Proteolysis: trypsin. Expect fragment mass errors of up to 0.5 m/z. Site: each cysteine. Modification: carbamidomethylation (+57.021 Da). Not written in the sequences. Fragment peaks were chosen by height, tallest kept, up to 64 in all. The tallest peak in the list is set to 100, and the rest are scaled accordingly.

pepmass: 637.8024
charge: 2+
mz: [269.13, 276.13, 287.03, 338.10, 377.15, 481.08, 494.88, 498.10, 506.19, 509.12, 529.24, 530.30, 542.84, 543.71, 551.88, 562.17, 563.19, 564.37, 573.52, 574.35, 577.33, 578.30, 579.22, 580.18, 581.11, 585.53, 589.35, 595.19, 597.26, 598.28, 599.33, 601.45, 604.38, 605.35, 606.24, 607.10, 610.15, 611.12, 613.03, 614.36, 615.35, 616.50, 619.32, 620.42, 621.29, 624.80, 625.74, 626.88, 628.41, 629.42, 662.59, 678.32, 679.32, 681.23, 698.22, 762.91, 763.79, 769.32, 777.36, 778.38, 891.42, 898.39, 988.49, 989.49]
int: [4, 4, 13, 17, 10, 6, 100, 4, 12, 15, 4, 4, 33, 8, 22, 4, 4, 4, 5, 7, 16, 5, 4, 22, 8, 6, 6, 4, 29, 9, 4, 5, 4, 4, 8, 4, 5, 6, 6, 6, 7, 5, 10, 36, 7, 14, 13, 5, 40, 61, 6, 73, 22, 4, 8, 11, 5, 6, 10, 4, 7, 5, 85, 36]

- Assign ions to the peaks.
  y2 +TR = 276.13 | y3 +T = 377.15 | y4 +E = 506.19 | y5 +A = 577.33 | y6 +T = 678.32 | y7 +V = 777.36 | y8 +N = 891.42 | y9 +P = 988.49 | y9^2 = 494.88 | y10^2 +N = 551.88 | b3 +DGN = 287.03 | b5 +PN = 498.10 | b6 +V = 597.26 | b7 +T = 698.22 | b8 +A = 769.32 | b9 +E = 898.39 | y10-18^2 = 542.84 | b3-18 = 269.13 | b5-17 = 481.08 | b7-17 = 681.23 | b6-17 or y11^2 = 580.18 | precursor-18^2 = 628.41 | y5 iso1 = 578.30 | b6 iso1 = 598.28 | y6 iso1 = 679.32 | y7 iso1 = 778.38 | y9 iso1 = 989.49

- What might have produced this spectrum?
  DGNPNVTAETTR
Conf.: 99%